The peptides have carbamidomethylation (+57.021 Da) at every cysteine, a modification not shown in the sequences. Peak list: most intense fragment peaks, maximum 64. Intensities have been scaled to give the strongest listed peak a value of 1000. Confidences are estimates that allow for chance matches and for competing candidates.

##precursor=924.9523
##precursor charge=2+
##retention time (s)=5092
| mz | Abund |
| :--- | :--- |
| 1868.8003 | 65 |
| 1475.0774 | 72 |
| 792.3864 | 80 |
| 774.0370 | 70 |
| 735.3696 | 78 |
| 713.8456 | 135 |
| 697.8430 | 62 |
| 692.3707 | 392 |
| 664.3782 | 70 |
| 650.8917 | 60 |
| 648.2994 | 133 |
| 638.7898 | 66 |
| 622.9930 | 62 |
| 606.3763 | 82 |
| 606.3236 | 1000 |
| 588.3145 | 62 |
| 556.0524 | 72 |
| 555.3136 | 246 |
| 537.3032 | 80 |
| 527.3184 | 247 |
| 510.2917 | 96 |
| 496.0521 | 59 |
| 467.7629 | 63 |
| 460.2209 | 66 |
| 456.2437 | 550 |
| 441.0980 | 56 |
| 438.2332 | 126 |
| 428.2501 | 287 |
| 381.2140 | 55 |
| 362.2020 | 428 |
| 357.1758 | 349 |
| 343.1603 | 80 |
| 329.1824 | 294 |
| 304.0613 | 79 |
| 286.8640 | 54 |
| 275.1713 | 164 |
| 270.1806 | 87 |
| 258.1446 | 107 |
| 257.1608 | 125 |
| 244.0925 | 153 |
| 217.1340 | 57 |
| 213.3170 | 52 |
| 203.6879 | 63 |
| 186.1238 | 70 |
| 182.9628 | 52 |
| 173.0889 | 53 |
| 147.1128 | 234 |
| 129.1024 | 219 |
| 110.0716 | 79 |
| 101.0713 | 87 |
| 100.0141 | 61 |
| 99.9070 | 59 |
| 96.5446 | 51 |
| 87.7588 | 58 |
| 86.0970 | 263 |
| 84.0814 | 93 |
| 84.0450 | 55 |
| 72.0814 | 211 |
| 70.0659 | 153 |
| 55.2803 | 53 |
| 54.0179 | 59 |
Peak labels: 147.1128: y1 +K | 275.1713: y2 +Q | 362.2020: y3 +S | 606.3236: y5 +PF | 735.3696: y6 +E | 792.3864: y7 +G | 244.0925: b3 +GEG | 357.1758: b4 +L | 456.2437: b5 +V | 555.3136: b6 +V | 692.3707: b7 +H | 129.1024: y1-H2O | 257.1608: y2-H2O | 258.1446: y2-NH3 | 588.3145: y5-H2O | 638.7898: y11-H2O(2+) | 438.2332: b5-H2O | 537.3032: b6-H2O | 329.1824: a4 | 428.2501: a5 | 527.3184: a6 | 664.3782: a7 | 270.1806: internal-GLV | 460.2209: internal-PFSQ | 70.0659: imm. P | 72.0814: imm. V | 84.0450: imm. E-H2O | 84.0814: imm. K-NH3 | 86.0970: imm. L/I | 101.0713: imm. Q | 110.0716: imm. H
ID: GEGLVVHSMFGEPFSQK
Estimated probability: 99%
Elemental formula: C83H125N21O25S
Precursor mass error: +1.3 ppm
Explained intensity: 76%
Backbone bonds with an ion: 11 of 16
Protein: S-methyl-5'-thioadenosine phosphorylase (CNAG_00165, J9VDD8)
Location: 154-170
Observed mass: 1847.890 Da
Order taken from the database: G1-G3, S8-F10, P13-F14

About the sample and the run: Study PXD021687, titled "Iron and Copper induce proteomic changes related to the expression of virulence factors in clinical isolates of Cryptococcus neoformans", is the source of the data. This one is from Cryptococcus neoformans VNI. The study asks how combined iron and copper exposure changes the cytoplasmic proteome of two clinical isolates of Cryptococcus neoformans var. grubii VNI with high and low pathogenicity. Each isolate was grown in minimal medium with or without 50 µM iron plus 500 µM copper, in four biological replicates, and the conditions were compared by label-free quantitative proteomics. Experimental condition: strain: clinical isolate 2807 (VNI); material: cytoplasmic protein extract of yeast cells; medium: minimal medium. Proteins were cut into peptides with trypsin. Mass spectrometer: Q Exactive HF.